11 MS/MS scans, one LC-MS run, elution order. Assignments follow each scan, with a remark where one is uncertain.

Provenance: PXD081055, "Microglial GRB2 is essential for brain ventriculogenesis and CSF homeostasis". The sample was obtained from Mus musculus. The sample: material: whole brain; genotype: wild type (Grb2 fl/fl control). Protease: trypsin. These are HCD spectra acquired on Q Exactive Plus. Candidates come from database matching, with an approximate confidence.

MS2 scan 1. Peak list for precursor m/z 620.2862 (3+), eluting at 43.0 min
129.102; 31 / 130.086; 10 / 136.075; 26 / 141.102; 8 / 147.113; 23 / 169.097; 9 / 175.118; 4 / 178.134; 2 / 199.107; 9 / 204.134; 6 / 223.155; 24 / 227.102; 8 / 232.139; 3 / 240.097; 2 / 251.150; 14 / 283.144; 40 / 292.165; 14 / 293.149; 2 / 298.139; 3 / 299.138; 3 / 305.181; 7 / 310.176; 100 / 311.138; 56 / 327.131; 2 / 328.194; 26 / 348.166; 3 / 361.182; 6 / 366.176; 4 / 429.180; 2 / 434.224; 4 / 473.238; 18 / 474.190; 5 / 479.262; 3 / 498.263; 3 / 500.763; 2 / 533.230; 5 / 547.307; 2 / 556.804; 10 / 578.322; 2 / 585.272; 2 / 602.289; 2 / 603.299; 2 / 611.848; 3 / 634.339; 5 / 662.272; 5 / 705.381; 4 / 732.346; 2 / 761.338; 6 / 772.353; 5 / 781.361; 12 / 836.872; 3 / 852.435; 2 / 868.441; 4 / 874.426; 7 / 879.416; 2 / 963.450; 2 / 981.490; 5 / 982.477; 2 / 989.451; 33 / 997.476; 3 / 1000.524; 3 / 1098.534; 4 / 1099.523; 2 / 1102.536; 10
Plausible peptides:
1) APEPN(deam)NHTEYASIETGK (prob. 0.45)
2) APEPNN(deam)HTEYASIETGK (prob. 0.45)
Precursor neutral mass: 1857.837 Da
Fragment assignments (first sequence): 129.10 = y1-H2O | 130.09 = y1-NH3 | 136.08 = imm(Y) | 141.10 = a2 | 147.11 = y1 | 169.10 = b2 | 204.13 = y2 | 298.14 = b3 | 305.18 = y3 | 327.13 = internal PN(deam)N | 434.22 = y4 | 547.31 = y5 | 634.34 = y6 | 705.38 = y7 | 772.35 = y14-H2O²⁺ | 781.36 = y14²⁺ | 836.87 = y15-H2O²⁺ | 868.44 = y8 | 997.48 = y9 | 1098.53 = y10

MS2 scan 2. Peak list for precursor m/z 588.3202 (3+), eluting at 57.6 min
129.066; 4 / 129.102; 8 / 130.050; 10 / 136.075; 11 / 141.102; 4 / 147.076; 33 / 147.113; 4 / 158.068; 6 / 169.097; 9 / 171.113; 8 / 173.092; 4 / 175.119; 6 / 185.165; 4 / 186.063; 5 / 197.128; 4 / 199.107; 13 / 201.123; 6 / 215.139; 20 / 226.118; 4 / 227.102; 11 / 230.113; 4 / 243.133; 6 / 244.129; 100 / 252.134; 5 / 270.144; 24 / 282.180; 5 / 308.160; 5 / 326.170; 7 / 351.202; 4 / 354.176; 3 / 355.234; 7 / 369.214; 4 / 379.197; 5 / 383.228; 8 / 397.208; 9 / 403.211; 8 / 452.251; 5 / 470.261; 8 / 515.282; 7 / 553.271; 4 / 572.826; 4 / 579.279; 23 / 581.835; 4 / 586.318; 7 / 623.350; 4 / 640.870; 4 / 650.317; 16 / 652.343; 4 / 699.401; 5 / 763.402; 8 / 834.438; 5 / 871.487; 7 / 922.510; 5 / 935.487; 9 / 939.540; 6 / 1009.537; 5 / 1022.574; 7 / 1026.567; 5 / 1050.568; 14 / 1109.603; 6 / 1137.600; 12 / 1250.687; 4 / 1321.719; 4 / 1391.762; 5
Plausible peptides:
1) TPALSPQRPLTTQQPQ (prob. 0.99)
PTMs: none
Share of listed intensity explained: 59%
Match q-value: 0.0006
From protein: Synapsin-2 (Syn2, Q64332)
Organism: Mus musculus
Precursor neutral mass: 1761.939 Da
Fragment assignments: 129.07 = y1-H2O | 130.05 = y1-NH3 | 141.10 = internal PA-CO | 147.08 = y1 | 169.10 = internal PA | 171.11 = a2 | 197.13 = internal LT-H2O | 199.11 = b2 | 201.12 = internal LS | 215.14 = internal LT | 226.12 = y2-H2O | 227.10 = y2-NH3 | 230.11 = internal TQ | 244.13 = y2 | 252.13 = b3-H2O | 270.14 = b3 | 282.18 = internal PAL | 354.18 = y3-H2O | 355.23 = a4 | 369.21 = internal PALS | 383.23 = b4 | 452.25 = b5-H2O | 470.26 = b5 | 572.83 = b11-H2O²⁺ | 581.84 = b11²⁺ | 623.35 = b12-H2O²⁺ | 834.44 = b8-NH3 | 1050.57 = y9-H2O | 1391.76 = b13

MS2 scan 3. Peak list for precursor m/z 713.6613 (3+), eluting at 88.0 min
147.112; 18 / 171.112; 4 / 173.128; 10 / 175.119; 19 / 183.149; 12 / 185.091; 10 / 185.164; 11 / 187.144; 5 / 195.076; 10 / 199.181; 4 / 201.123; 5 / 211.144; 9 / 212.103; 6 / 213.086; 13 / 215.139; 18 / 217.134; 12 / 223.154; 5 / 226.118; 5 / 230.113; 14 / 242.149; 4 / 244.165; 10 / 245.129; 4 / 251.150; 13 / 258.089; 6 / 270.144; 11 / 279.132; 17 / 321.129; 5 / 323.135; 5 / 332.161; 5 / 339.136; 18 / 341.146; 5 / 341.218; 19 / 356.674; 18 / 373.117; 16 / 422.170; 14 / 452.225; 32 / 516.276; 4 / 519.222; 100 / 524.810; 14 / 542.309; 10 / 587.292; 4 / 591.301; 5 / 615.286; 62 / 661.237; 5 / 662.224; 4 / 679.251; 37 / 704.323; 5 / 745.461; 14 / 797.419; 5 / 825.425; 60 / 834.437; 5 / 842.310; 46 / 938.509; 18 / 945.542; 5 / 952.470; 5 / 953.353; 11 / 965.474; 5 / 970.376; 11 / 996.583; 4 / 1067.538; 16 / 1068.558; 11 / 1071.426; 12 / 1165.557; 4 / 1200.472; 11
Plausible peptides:
1) NSHLYPLIETQYC(cam)PC(cam)DK picked at isotope +1 (prob. 0.99)
PTMs: carbamidomethylation on C13 and carbamidomethylation on C15
Share of listed intensity explained: 66%
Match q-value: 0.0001
From protein: Thrombospondin type-1 domain-containing protein 7A (Thsd7a, Q69ZU6)
Organism: Mus musculus
Precursor neutral mass: 2137.962 Da (M+1 peak)
Fragment assignments: 147.11 = y1 | 183.15 = internal PL-CO | 211.14 = internal PL | 212.10 = internal TQ-H2O | 223.15 = internal HL-CO | 230.11 = internal TQ | 251.15 = internal HL | 258.09 = internal C(cam)P | 321.13 = b3-H2O | 339.14 = b3 | 356.67 = b6²⁺ | 373.12 = internal PC(cam)D | 422.17 = y3 | 452.23 = b4 | 519.22 = y4 | 587.29 = a5 | 615.29 = b5 | 661.24 = y5-H2O | 662.22 = y5-NH3 | 679.25 = y5 | 825.43 = b7 | 842.31 = y6 | 938.51 = b8 | 953.35 = y7-NH3 | 970.38 = y7 | 1067.54 = b9 | 1071.43 = y8 | 1200.47 = y9

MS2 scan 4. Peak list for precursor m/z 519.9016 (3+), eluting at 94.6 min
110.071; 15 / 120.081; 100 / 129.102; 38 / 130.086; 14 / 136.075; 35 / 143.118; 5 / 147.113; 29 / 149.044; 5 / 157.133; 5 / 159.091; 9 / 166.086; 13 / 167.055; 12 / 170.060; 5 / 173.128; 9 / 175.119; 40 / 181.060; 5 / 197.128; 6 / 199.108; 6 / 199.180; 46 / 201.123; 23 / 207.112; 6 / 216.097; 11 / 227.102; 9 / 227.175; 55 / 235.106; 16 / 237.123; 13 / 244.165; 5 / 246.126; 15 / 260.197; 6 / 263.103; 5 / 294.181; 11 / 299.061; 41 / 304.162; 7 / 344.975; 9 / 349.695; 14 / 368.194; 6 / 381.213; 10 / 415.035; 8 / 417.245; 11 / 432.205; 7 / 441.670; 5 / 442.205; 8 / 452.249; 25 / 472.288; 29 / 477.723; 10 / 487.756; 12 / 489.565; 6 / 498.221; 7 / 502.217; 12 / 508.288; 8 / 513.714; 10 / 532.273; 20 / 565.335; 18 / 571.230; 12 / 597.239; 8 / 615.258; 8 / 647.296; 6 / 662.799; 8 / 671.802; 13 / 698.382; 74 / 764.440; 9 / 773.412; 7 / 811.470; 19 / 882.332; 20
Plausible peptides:
1) SQLSC(cam)VVVDDIER plus a calcium ion in place of two protons (+37.947 Da), site not determined (prob. 0.40)
Precursor neutral mass: 1556.683 Da
Fragment assignments: 175.12 = y1 | 216.10 = b2 | 304.16 = y2 | 417.25 = y3 | 532.27 = y4 | 615.26 = y10²⁺ | 662.80 = y11-H2O²⁺ | 671.80 = y11²⁺

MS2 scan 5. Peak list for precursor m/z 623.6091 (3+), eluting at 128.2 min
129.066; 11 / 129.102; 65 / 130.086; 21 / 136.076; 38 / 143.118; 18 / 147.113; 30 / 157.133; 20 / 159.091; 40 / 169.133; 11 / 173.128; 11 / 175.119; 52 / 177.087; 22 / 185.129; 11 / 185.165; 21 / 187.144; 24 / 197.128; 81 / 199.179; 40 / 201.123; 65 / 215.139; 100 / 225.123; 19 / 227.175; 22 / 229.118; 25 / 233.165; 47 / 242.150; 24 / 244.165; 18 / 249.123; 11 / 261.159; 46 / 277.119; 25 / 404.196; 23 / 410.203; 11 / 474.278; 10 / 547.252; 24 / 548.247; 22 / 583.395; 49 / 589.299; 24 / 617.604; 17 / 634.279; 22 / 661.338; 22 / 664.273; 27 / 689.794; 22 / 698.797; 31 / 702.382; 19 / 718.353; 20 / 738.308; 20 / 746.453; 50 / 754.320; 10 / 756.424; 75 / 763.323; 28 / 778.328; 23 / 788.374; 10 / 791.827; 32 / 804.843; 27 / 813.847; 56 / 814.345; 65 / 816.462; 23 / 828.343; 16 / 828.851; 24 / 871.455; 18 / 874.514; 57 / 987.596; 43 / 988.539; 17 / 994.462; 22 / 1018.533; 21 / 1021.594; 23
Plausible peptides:
1) ELTEEKETAFEFLSSA plus a calcium ion in place of two protons (+37.947 Da), site not determined (prob. 0.40)
Precursor neutral mass: 1867.805 Da
Fragment assignments: 177.09 = y2 | 215.14 = a2 | 225.12 = b2-H2O | 617.60 = p-H2O³⁺ | 634.28 = y11²⁺ | 664.27 = b11-H2O²⁺ | 689.79 = y12-H2O²⁺ | 698.80 = y12²⁺ | 738.31 = b12-NH3²⁺ | 754.32 = y13-H2O²⁺ | 763.32 = y13²⁺ | 804.84 = y14-H2O²⁺ | 813.85 = y14²⁺ | 814.35 = y14²⁺ iso1

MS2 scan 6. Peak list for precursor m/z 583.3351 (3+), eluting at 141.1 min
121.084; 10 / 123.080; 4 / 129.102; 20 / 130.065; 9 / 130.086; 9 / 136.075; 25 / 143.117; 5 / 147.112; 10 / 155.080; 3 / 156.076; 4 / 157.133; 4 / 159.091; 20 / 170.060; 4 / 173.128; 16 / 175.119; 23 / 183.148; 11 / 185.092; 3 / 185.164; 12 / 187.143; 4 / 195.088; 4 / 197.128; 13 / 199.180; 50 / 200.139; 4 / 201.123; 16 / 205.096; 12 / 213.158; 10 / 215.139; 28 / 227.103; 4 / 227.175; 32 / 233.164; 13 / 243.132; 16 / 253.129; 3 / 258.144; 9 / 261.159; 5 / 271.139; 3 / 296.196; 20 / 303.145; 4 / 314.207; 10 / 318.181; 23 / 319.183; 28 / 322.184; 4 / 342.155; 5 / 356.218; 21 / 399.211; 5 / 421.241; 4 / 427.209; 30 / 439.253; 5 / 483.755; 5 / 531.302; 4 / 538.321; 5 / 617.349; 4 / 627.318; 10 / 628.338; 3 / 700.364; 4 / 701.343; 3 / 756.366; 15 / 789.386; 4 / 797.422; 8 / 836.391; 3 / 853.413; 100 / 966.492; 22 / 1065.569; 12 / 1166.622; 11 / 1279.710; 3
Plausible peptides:
1) LLEILTVLPEEVHSR (prob. 0.99)
PTMs: none
Share of listed intensity explained: 62%
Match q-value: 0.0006
From protein: Transportin-3 (Tnpo3, Q6P2B1)
Organism: Mus musculus
Precursor neutral mass: 1746.983 Da
Fragment assignments: 173.13 = internal TV-CO | 175.12 = y1 | 185.16 = internal VL-CO | 187.14 = internal LT-CO | 197.13 = internal LT-H2O | 199.18 = a2 | 201.12 = internal TV | 213.16 = internal VL | 215.14 = internal LT | 227.10 = internal PE | 227.18 = b2 | 243.13 = internal LE | 296.20 = internal LTV-H2O | 314.21 = internal LTV | 356.22 = b3 | 399.21 = y3 | 427.21 = y7²⁺ | 439.25 = internal VLPE | 483.76 = y8²⁺ | 627.32 = y5 | 756.37 = y6 | 836.39 = y7-NH3 | 853.41 = y7 | 966.49 = y8 | 1065.57 = y9 | 1166.62 = y10 | 1279.71 = y11

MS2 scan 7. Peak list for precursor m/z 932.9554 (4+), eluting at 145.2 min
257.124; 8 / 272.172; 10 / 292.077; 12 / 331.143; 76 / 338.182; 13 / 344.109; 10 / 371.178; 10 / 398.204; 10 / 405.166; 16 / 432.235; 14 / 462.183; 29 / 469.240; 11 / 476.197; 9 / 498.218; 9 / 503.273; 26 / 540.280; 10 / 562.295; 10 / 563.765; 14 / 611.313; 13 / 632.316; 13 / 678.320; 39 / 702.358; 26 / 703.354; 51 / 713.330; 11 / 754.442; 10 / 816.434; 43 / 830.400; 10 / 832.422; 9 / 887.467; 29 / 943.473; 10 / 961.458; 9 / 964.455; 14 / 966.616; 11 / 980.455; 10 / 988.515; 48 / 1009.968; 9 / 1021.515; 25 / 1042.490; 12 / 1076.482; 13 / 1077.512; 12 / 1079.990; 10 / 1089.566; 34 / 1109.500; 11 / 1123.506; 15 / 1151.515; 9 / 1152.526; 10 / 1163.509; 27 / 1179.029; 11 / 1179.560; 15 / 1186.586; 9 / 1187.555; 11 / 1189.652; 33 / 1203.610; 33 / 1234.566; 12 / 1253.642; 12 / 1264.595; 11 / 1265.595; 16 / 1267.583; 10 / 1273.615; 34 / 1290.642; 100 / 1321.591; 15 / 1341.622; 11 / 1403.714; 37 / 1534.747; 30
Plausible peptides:
1) QQDVNWLGQGLIQSAAANTC(cam)TQGLEHDLDSVNSR picked at isotope +3 (prob. 0.55)
Precursor neutral mass: 3727.792 Da (M+3 peak)
Fragment assignments: 257.12 = b2 | 562.30 = y5 | 1042.49 = y9 | 1079.99 = y20²⁺ | 1109.50 = b10-NH3 | 1123.51 = y21²⁺ | 1179.03 = y22-NH3²⁺ | 1267.58 = y11-NH3

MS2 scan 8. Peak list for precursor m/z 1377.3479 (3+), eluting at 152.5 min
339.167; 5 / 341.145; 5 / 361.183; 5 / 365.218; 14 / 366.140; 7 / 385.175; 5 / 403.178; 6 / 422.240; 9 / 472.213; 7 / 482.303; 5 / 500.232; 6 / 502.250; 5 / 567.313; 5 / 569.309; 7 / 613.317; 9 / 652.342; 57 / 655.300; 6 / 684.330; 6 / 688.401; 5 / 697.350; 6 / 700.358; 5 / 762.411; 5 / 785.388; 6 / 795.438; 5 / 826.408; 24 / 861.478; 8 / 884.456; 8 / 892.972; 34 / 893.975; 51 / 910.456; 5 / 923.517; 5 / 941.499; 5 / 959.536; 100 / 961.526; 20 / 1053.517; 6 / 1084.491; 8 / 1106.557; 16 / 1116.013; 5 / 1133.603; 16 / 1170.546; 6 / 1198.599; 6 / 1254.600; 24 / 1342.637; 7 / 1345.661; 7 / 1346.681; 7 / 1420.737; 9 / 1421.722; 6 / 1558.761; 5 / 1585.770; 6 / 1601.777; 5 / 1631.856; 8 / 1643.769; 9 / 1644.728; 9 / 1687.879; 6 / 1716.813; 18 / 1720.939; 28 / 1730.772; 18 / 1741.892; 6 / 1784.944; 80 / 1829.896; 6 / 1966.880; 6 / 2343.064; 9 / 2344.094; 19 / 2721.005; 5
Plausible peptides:
1) SQQQKPEEEAVSSSQSPTATEIPGPLGSGLM(ox)PPLPFFNK picked at isotope +3 (prob. 0.85)
PTMs: oxidation on M31
Share of listed intensity explained: 60%
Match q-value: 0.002
From protein: Reticulon-1 (Rtn1, Q8K0T0)
Organism: Mus musculus
Precursor neutral mass: 4129.022 Da (M+3 peak)
Fragment assignments: 365.22 = internal IPGP | 422.24 = internal PGPLG | 472.21 = b4 | 500.23 = internal PTATE | 613.32 = internal PTATEI | 652.34 = y5 | 697.35 = b6 | 826.41 = b7 | 884.46 = y17-NH3²⁺ | 892.97 = y17²⁺ | 959.54 = y8 | 1084.49 = b9 | 1106.56 = y9 | 1254.60 = b11 | 1345.66 = b26-NH3²⁺ | 1346.68 = y12-NH3 | 1420.74 = y13 | 1643.77 = b15 | 1687.88 = y16 | 1720.94 = y17-CH4SO | 1730.77 = b16 | 1784.94 = y17 | 2343.06 = b22

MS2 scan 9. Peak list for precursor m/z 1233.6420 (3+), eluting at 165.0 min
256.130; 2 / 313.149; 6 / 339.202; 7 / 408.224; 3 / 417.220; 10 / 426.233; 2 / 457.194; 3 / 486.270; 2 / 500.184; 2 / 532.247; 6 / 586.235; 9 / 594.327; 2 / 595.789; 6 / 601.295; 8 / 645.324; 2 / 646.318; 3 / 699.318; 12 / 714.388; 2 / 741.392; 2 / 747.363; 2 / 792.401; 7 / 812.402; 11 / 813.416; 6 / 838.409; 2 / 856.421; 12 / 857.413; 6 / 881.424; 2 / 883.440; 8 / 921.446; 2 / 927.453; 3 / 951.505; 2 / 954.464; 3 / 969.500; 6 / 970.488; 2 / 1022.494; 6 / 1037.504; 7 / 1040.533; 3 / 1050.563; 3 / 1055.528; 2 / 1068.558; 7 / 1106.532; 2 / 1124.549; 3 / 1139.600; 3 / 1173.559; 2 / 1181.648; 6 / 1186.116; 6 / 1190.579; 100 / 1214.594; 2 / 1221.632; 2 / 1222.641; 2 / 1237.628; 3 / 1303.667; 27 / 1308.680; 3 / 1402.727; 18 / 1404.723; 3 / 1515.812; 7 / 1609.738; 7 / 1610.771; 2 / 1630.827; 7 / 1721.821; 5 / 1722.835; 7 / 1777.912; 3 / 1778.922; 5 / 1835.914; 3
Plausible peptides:
1) ATASIPETEELIAPGTPIQFDIVLPATEFLDQNR picked at isotope +2 (prob. 0.90)
PTMs: none
Share of listed intensity explained: 66%
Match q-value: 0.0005
From protein: DCC-interacting protein 13-beta (Appl2, Q8K3G9)
Organism: Mus musculus
Precursor neutral mass: 3697.904 Da (M+2 peak)
Fragment assignments: 256.13 = internal PGT | 313.15 = b4-H2O | 339.20 = internal PIQ | 417.22 = y3 | 426.23 = b5-H2O | 457.19 = internal PETE | 486.27 = internal PIQF | 532.25 = y4 | 586.24 = internal PETEE | 594.33 = internal PGTPIQ | 595.79 = y10²⁺ | 601.30 = internal PIQFD | 645.32 = y5 | 699.32 = internal PETEEL | 792.40 = y6 | 921.45 = y7 | 1022.49 = y8 | 1124.55 = b11-H2O | 1173.56 = y10-NH3 | 1186.12 = y21²⁺ | 1190.58 = y10 | 1221.63 = y22²⁺ | 1237.63 = b12-H2O | 1303.67 = y11 | 1308.68 = b13-H2O | 1402.73 = y12 | 1515.81 = y13 | 1630.83 = y14 | 1777.91 = y15 | 1778.92 = y15 iso1

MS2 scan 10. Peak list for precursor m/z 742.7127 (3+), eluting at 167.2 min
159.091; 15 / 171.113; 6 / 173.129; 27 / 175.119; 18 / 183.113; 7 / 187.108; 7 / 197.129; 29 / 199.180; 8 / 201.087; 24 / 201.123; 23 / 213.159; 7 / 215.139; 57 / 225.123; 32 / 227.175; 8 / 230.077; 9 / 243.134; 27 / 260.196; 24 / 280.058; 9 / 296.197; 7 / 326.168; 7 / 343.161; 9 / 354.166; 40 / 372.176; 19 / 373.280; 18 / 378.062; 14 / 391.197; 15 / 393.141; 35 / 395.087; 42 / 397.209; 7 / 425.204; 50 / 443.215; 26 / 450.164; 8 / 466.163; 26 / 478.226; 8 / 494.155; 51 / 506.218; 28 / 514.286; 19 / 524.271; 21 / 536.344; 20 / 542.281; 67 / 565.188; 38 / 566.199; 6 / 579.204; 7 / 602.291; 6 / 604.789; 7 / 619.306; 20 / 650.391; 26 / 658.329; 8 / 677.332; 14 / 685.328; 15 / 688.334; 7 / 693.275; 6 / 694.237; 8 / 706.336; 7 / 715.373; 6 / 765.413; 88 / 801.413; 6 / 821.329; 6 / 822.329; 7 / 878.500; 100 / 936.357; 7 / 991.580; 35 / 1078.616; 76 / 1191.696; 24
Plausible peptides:
1) ELEAVC(triox)QDVLSLLDNYLIK (prob. 0.90)
PTMs: trioxidation on C6
Share of listed intensity explained: 77%
From protein: 14-3-3 protein gamma (Ywhag, P61982)
Organism: Mus musculus
Precursor neutral mass: 2225.116 Da
Fragment assignments: 171.11 = internal AV | 173.13 = internal LS-CO | 183.11 = internal LS-H2O | 199.18 = internal LL-CO | 201.09 = internal EA | 201.12 = internal LS | 213.16 = internal VL | 215.14 = a2 | 225.12 = b2-H2O | 227.18 = internal LL | 230.08 = internal DN | 243.13 = b2 | 260.20 = y2 | 280.06 = internal C(triox)Q | 343.16 = internal QDV | 354.17 = b3-H2O | 372.18 = b3 | 373.28 = y3 | 391.20 = internal NYL | 393.14 = internal DNY | 395.09 = internal C(triox)QD | 425.20 = b4-H2O | 443.22 = b4 | 450.16 = internal AVC(triox)Q | 494.16 = internal VC(triox)QD | 514.29 = a5 | 524.27 = b5-H2O | 536.34 = y4 | 542.28 = b5 | 650.39 = y5 | 693.28 = b6 | 765.41 = y6 | 821.33 = b7 | 878.50 = y7 | 936.36 = b8 | 991.58 = y8 | 1078.62 = y9 | 1191.70 = y10

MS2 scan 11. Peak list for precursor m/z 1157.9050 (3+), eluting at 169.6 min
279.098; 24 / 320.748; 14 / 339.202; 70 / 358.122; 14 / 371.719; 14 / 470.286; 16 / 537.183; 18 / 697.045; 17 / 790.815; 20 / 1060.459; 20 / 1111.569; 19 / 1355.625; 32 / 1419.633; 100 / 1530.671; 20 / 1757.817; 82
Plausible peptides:
1) DLDQASMEAVVSLLAGLPLQPEEGDGVELM(ox)EAK picked at isotope +1 (prob. 0.60)
Precursor neutral mass: 3470.693 Da (M+1 peak)
Fragment assignments: 339.20 = internal PLQ | 1060.46 = b10 | 1355.63 = y13-CH4SO | 1419.63 = y13 | 1530.67 = y14-NH3 | 1757.82 = y16